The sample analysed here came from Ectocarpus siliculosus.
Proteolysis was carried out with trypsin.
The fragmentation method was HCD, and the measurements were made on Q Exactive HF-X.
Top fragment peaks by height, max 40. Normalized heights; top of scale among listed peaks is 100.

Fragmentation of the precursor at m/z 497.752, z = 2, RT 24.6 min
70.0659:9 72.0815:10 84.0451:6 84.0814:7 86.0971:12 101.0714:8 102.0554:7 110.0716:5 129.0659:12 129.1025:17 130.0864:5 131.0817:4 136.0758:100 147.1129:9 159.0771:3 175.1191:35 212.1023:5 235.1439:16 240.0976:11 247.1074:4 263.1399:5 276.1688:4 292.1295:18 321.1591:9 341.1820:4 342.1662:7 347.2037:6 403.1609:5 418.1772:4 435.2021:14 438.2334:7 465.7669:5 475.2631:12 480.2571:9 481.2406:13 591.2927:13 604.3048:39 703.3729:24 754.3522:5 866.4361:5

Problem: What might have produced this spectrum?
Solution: GAYVEQATR
Confidence in the match: secure, 99%

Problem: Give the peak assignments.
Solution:
imm. V 72.0815
imm. E-H2O 84.0451
a(2) 101.0714
imm. E 102.0554
b(2) 129.0659
imm. Y 136.0758
y(1) 175.1191
YV-CO internal 235.1439
YV internal 263.1399
y(2) 276.1688
b(3) 292.1295
y(3) 347.2037
y(4) 475.2631
y(5) 604.3048
y(6) 703.3729
y(7) 866.4361

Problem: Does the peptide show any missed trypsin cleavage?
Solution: None present.